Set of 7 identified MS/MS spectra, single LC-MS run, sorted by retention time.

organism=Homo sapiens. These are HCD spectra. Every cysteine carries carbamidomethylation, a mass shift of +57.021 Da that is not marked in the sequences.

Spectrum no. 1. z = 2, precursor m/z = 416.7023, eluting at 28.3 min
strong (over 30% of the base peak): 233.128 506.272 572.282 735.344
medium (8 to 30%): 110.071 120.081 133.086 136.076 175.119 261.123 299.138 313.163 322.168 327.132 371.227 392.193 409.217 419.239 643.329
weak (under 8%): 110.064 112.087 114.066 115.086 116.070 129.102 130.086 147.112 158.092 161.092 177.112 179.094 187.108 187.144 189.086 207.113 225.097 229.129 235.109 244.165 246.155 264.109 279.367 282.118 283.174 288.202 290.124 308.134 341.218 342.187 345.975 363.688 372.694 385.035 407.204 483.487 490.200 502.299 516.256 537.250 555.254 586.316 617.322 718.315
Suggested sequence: PYYYAR (secure)
Calculated monoisotopic mass: 831.3915 Da | Bonds covered: 5 of 5
Peak labels: 112.09 imm R-NH3 | 136.08 imm Y | 158.09 y1-NH3 | 175.12 y1 | 207.11 internal-YA-CO | 229.13 y2-NH3 | 233.13 a2 | 235.11 internal-YA | 246.16 y2 | 261.12 b2 | 299.14 internal-YY-CO | 327.13 internal-YY | 392.19 y3-NH3 | 409.22 y3 | 490.20 internal-YYY | 555.25 y4-NH3 | 572.28 y4 | 718.32 y5-NH3 | 735.34 y5

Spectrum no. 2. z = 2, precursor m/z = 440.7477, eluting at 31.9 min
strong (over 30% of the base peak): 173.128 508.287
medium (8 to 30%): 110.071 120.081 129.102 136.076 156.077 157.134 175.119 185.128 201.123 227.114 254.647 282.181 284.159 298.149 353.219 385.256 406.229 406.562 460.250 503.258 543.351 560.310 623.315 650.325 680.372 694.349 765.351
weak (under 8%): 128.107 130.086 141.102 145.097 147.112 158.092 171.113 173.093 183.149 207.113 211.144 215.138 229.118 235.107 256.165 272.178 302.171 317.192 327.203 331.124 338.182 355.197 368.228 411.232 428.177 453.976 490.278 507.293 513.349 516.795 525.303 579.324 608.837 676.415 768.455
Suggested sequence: SITAPLAAH (secure)
Calculated monoisotopic mass: 879.4814 Da | Bonds covered: 7 of 8
Peak labels: 110.07 imm H | 145.10 internal-TA-CO | 156.08 y1 | 157.13 internal-LA-CO | 173.09 internal-TA | 173.13 a2 | 183.15 internal-PL-CO | 185.13 internal-LA | 201.12 b2 | 211.14 internal-PL | 215.14 internal-IT | 227.11 y2 | 254.65 y5++ | 256.17 internal-LAA | 282.18 internal-APL | 284.16 b3-H2O | 298.15 y3 | 302.17 b3 | 353.22 internal-APLA | 355.20 b4-H2O | 411.23 y4 | 508.29 y5 | 579.32 y6 | 680.37 y7

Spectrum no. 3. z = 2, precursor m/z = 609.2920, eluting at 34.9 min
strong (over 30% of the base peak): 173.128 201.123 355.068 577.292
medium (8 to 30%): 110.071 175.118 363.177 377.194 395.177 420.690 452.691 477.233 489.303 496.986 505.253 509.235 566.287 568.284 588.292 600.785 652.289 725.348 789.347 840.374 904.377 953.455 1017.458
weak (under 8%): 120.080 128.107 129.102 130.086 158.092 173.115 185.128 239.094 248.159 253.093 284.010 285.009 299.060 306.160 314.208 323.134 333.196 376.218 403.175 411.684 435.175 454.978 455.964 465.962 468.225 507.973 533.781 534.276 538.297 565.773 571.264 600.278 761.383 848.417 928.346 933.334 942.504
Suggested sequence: SLLDHM(ox)QAMR (secure)
Calculated monoisotopic mass: 1216.5693 Da | Bonds covered: 9 of 9
Peak labels: 110.07 imm H | 158.09 y1-NH3 | 173.13 a2 | 175.12 y1 | 201.12 b2 | 253.09 internal-DH | 306.16 y2 | 314.21 b3 | 363.18 y6-CH4SO++ | 377.19 y3 | 395.18 y6++ | 420.69 y7-CH4SO++ | 452.69 y7++ | 477.23 y8-CH4SO++ | 505.25 y4 | 509.24 y8++ | 538.30 a5 | 565.77 y9++ | 566.29 b5 | 577.29 precursor-CH4SO++ | 588.29 y5-CH4SO | 600.28 precursor-H2O++ | 600.79 precursor-NH3++ | 652.29 y5 | 725.35 y6-CH4SO | 789.35 y6 | 840.37 y7-CH4SO | 904.38 y7 | 953.46 y8-CH4SO | 1017.46 y8

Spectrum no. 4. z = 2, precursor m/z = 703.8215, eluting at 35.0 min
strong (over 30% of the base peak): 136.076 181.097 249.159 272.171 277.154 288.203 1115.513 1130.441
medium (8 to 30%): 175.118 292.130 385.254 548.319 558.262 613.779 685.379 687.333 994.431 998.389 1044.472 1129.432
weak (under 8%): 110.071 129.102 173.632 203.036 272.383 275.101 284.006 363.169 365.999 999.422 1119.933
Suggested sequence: YQADDEHYIPR (secure)
Calculated monoisotopic mass: 1405.6262 Da | Bonds covered: 7 of 10
Peak labels: 110.07 imm H | 136.08 imm Y | 175.12 y1 | 249.16 internal-YI-CO | 272.17 y2 | 275.10 b2-NH3 | 277.15 internal-YI | 292.13 b2 | 363.17 b3 | 385.25 y3 | 548.32 y4 | 558.26 y9++ | 613.78 y10-NH3++ | 685.38 y5 | 1044.47 y8 | 1115.51 y9

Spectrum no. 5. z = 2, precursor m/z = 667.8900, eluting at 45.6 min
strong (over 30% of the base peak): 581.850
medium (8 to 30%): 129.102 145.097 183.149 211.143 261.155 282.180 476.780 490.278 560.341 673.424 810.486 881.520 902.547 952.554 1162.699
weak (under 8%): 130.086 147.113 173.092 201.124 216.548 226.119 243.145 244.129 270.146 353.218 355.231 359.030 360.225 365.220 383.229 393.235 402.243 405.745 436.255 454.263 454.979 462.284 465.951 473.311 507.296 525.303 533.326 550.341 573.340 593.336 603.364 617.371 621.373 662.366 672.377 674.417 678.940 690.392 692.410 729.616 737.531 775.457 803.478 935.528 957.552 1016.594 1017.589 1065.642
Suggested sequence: TAPLAAHISLVNK (secure)
Calculated monoisotopic mass: 1333.7718 Da | Bonds covered: 12 of 12
Peak labels: 129.10 y1-H2O | 130.09 y1-NH3 | 145.10 a2 | 147.11 y1 | 173.09 b2 | 183.15 internal-PL-CO | 201.12 internal-IS | 211.14 internal-PL | 243.15 y2-H2O | 244.13 y2-NH3 | 261.16 y2 | 270.15 b3 | 282.18 internal-APL | 353.22 internal-APLA | 360.23 y3 | 365.22 b4-H2O | 383.23 b4 | 405.75 y7++ | 436.26 b5-H2O | 454.26 b5 | 473.31 y4 | 476.78 y9++ | 490.28 internal-PLAAH | 507.30 b6-H2O | 525.30 b6 | 533.33 y10++ | 560.34 y5 | 573.34 y11-NH3++ | 581.85 y11++ | 603.36 internal-PLAAHI | 617.37 y12++ | 662.37 b7 | 673.42 y6 | 775.46 b8 | 810.49 y7 | 881.52 y8 | 935.53 y9-NH3 | 952.55 y9 | 957.55 b10-H2O | 1065.64 y10 | 1162.70 y11

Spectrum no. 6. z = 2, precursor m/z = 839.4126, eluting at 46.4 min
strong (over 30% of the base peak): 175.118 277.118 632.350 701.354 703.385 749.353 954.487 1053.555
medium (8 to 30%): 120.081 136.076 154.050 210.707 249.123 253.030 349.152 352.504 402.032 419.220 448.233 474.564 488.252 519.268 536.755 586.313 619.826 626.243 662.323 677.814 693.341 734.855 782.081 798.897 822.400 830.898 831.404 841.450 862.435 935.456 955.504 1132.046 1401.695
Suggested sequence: FEYGQVNHALAAAMR (secure)
Calculated monoisotopic mass: 1676.8093 Da | Bonds covered: 9 of 14
Peak labels: 120.08 imm F | 136.08 imm Y | 175.12 y1 | 249.12 a2 | 277.12 b2 | 448.23 y4 | 519.27 y5 | 619.83 y12++ | 632.35 y6 | 701.35 y13++ | 703.39 y7 | 830.90 precursor-NH3++ | 831.40 precursor-NH3++ M+1 | 954.49 y9 | 1053.56 y10 | 1401.70 y13

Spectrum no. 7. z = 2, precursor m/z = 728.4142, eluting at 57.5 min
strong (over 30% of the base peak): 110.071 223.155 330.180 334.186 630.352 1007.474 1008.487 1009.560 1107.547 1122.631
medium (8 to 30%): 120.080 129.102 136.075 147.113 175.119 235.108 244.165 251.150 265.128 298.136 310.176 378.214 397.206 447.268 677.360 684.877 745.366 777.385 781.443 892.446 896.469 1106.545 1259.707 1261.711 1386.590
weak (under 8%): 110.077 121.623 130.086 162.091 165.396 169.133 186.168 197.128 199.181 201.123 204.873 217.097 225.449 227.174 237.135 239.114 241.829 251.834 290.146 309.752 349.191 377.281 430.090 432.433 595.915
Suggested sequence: PVHILDGLTLSYK (secure)
Calculated monoisotopic mass: 1454.8133 Da | Bonds covered: 8 of 12
Peak labels: 110.07 imm H | 129.10 y1-H2O | 130.09 y1-NH3 | 136.08 imm Y | 147.11 y1 | 169.13 a2 | 197.13 b2 | 199.18 internal-IL-CO | 201.12 internal-LS | 223.16 internal-HI-CO | 227.17 internal-IL | 237.14 internal-VH | 251.15 internal-HI | 310.18 y2 | 334.19 b3 | 397.21 y3 | 447.27 b4 | 630.35 y11++ | 781.44 y7 | 896.47 y8 | 1009.56 y9 | 1122.63 y10 | 1259.71 y11